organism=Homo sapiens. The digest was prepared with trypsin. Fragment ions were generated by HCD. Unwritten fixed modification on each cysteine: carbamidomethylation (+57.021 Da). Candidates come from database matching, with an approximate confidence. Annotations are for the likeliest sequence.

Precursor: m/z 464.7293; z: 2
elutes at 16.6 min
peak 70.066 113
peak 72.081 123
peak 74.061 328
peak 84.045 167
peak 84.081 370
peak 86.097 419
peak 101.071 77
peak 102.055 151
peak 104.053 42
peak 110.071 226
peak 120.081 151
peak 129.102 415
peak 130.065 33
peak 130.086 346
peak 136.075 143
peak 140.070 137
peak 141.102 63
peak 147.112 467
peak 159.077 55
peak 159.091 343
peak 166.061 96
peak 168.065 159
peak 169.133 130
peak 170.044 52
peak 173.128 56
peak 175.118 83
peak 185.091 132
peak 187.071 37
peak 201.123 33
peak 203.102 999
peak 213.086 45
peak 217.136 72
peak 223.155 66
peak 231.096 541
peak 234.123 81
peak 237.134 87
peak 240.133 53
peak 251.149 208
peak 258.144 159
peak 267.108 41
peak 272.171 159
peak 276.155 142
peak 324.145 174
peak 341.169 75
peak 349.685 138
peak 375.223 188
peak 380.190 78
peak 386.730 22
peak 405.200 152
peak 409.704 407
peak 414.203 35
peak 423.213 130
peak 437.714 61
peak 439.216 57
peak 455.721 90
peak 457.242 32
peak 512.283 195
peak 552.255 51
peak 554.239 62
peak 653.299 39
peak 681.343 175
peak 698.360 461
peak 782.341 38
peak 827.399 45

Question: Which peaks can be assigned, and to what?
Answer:
y1 +K	147.112
y2 +E	276.155
y3 +V	375.223
y4 +H	512.283
y5 +W	698.360
y5 2+	349.685
y6 +E	827.399
y6 2+	414.203
b2 +TE	231.096
b4 +WH	554.239
b5 +V	653.299
b6 +E	782.341
y1-H2O	129.102
y1-NH3	130.086
y2-H2O	258.144
y5-NH3	681.343
y5-NH3 2+	341.169
y6-H2O 2+	405.200
b2-H2O	213.086
a1	74.061
a2	203.102
p-H2O 2+	455.721
internal HV	237.134
internal WH	324.145
internal WHV	423.213
internal EWHV	552.255
immonium V	72.081
immonium E-H2O	84.045
immonium K-NH3	84.081
immonium E	102.055
immonium H	110.071
immonium W	159.091

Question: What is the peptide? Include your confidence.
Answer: TEWHVEK, secure

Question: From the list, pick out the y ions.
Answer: y1, y2, y3, y4, y5 and y6.

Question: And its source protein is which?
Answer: Probable JmjC domain-containing histone demethylation protein 2C (JMJD1C, Q15652), residues 1287 to 1293.

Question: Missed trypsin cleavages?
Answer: The peptide contains none.